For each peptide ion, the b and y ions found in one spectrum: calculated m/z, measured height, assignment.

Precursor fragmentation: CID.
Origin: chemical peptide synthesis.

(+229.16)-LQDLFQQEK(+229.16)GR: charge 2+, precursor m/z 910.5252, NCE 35
343.254; 0.13 b1
471.313; 0.14 b2
561.317; 0.01 y7 2+
586.340; 1.00 b3
589.398; 0.26 y3
617.859; 0.45 y8 2+
675.372; 0.05 y9 2+
699.424; 0.14 b4
718.441; 0.07 y4
739.402; 0.06 y10 2+
794.959; 0.10 b9 2+
823.469; 0.17 b10 2+
846.500; 0.27 y5
974.558; 0.21 y6
1102.609; 0.09 b7
1121.626; 0.20 y7
1231.652; 0.18 b8
1234.711; 0.83 y8
1349.737; 0.13 y9
1477.796; 0.11 y10
1588.910; 0.02 b9
1645.931; 0.09 b10

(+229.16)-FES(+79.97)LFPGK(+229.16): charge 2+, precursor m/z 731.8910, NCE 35
339.213; 0.02 y4 2+
376.276; 0.37 y1
377.239; 0.37 b1
395.755; 0.02 y5 2+
433.297; 0.08 y2
479.254; 0.01 y6 2+
506.281; 0.17 b2
530.350; 1.00 y3
543.775; 0.32 y7 2+
673.280; 0.18 b3
677.418; 0.41 y4
786.364; 0.16 b4
790.502; 0.31 y5
933.432; 0.56 b5
957.501; 0.06 y6
1030.485; 0.02 b6
1086.543; 0.05 y7
1087.506; 0.05 b7

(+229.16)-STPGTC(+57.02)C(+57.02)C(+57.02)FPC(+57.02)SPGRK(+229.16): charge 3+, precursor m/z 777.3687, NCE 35
317.202; 0.11 b1
343.729; 0.05 y4 2+
376.276; 0.30 y1
387.245; 0.05 y5 2+
418.250; 0.23 b2
515.303; 0.16 b3
532.377; 0.05 y2
572.324; 0.11 b4
589.398; 0.14 y3
669.336; 0.23 y9 2+
673.372; 0.18 b5
686.451; 0.16 y4
749.352; 0.30 y10 2+
829.367; 0.11 y11 2+
833.402; 0.07 b6
879.891; 0.07 y12 2+
908.402; 0.16 y13 2+
933.514; 0.09 y6
956.928; 1.00 y14 2+
977.915; 0.09 b15 2+
993.433; 0.07 b7
1007.452; 0.25 y15 2+
1030.567; 0.39 y7
1153.464; 0.09 b8
1177.635; 0.07 y8
1300.532; 0.11 b9
1397.585; 0.09 b10

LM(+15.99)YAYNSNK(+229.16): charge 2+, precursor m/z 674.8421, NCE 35
261.127; 0.15 b2
346.200; 0.01 y4 2+
376.276; 0.44 y1
424.190; 0.26 b3
427.732; 0.06 y5 2+
463.251; 0.10 y6 2+
490.319; 0.42 y2
495.227; 0.28 b4
544.782; 0.36 y7 2+
577.351; 0.60 y3
618.300; 0.21 y8 2+
658.291; 0.83 b5
691.394; 0.89 y4
772.333; 0.22 b6
854.457; 1.00 y5
859.365; 0.11 b7
925.494; 0.40 y6
973.408; 0.12 b8
1088.557; 0.94 y7

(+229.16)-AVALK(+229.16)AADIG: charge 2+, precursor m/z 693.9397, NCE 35
301.207; 0.03 b1
400.276; 0.04 b2
471.313; 0.10 b3
506.850; 0.07 b6 2+
542.368; 0.10 b7 2+
543.840; 0.02 y9 2+
584.397; 0.07 b4
599.882; 1.00 b8 2+
656.424; 0.32 b9 2+
803.482; 0.03 y6
916.567; 0.03 y7
987.604; 0.04 y8
1086.672; 0.03 y9

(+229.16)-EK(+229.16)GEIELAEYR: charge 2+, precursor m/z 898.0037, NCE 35
338.182; 0.66 y2
359.213; 0.06 b1
467.225; 0.04 y3
508.313; 0.04 b5 2+
538.262; 0.07 y4
572.834; 0.30 b6 2+
629.376; 0.23 b7 2+
651.346; 0.63 y5
664.895; 0.27 b8 2+
716.471; 0.18 b2
718.901; 0.77 y10 2+
729.416; 0.72 b9 2+
773.492; 0.09 b3
780.389; 0.09 y6
810.948; 0.29 b10 2+
893.473; 0.05 y7
902.535; 0.10 b4
1015.619; 0.13 b5
1022.515; 0.03 y8
1079.537; 0.16 y9
1144.661; 0.59 b6
1257.745; 0.13 b7
1328.783; 0.20 b8
1436.795; 0.09 y10
1457.825; 1.00 b9
1620.889; 0.22 b10